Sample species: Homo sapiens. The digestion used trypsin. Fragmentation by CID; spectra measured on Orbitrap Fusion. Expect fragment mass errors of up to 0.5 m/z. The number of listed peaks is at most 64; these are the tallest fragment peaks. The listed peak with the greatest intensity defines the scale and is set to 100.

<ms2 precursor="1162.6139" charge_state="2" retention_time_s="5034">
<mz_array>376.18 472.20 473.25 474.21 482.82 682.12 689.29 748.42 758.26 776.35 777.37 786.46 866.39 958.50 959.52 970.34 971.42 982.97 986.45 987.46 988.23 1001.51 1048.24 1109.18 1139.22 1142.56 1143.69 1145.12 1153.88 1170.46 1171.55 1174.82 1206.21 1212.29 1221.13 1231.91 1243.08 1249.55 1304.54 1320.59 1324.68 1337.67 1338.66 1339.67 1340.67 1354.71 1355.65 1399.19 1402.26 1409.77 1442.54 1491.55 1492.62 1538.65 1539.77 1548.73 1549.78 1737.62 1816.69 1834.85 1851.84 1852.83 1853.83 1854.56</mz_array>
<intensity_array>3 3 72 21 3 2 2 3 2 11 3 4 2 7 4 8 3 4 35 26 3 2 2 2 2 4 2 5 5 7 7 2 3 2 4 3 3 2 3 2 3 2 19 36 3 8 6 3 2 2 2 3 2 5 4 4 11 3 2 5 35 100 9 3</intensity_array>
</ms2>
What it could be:
1) [+229.1629]-MGPSSSPIPSPSPSPTDPK[+229.1629] - almost certain, 99%
Formula: C96[13C]8H168N22[15N]2O33S | Calculated monoisotopic mass: 2323.2135 Da | Precursor error: -0.1 ppm | Explained intensity: 54% | Bond coverage: 7 of 18 | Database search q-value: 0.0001 | Protein's organism: Homo sapiens
Marked peaks:
- y1, 376.18
- y2, 473.25
- y5, 786.46
- y7, 970.34
- y11, 1338.66
- y13, 1548.73
- b6, 776.35
- b8, 986.45
- b10, 1170.46
- b12, 1354.71
- b14, 1538.65
- b17, 1851.84
- y11-H2O, 1320.59
- b6-H2O, 758.26
- b11-H2O, 1249.55
- b17-NH3, 1834.85
- a6, 748.42
- a8, 958.50
- a10, 1142.56
- y2 iso1, 474.21
- b6 iso1, 777.37
- y7 iso1, 971.42
- b8 iso1, 987.46
- b12 iso1, 1355.65
- b14 iso1, 1539.77